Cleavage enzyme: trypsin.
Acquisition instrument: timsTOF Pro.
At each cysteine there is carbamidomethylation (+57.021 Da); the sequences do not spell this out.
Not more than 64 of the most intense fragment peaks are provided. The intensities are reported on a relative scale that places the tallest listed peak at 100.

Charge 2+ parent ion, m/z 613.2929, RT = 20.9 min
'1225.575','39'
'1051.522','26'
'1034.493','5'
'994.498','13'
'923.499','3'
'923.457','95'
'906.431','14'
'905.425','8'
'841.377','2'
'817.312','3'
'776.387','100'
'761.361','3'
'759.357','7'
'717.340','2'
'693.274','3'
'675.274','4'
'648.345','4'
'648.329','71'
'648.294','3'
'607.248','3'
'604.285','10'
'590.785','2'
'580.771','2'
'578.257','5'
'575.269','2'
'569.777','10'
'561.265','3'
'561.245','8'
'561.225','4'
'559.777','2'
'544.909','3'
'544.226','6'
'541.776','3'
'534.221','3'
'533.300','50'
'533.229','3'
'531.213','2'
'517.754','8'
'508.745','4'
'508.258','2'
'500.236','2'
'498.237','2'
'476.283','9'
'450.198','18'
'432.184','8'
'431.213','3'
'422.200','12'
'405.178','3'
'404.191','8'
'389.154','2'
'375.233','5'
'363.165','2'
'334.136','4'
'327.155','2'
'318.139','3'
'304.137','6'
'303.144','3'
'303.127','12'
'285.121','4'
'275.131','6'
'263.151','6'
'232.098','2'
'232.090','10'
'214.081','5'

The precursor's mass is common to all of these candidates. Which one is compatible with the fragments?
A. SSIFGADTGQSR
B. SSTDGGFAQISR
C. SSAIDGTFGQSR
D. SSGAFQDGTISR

SSGAFQDGTISR, option D. Tally of matched b and y ions: 2 for A, 3 for B, 2 for C and 14 for D.

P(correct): 99%
Fragment assignments: [(776.387, "y7"), (923.457, "y8"), (648.329, "y6"), (533.300, "y5"), (1225.575, "precursor"), (1051.522, "y10"), (450.198, "b5"), (906.431, "y8-NH3"), (994.498, "y9"), (422.200, "a5"), (303.127, "b4"), (232.090, "b3"), (569.777, "y11^2"), (604.285, "precursor-H2O^2"), (476.283, "y4"), (432.184, "b5-H2O"), (404.191, "int(GAFQ)"), (517.754, "y10-NH3^2"), (759.357, "y7-NH3"), (578.257, "b6"), (214.081, "b3-H2O"), (1034.493, "y10-NH3"), (375.233, "y3"), (285.121, "b4-H2O"), (561.225, "b6-NH3"), (675.274, "b7-H2O"), (561.265, "y11-NH3^2"), (693.274, "b7"), (363.165, "int(SGAF)")]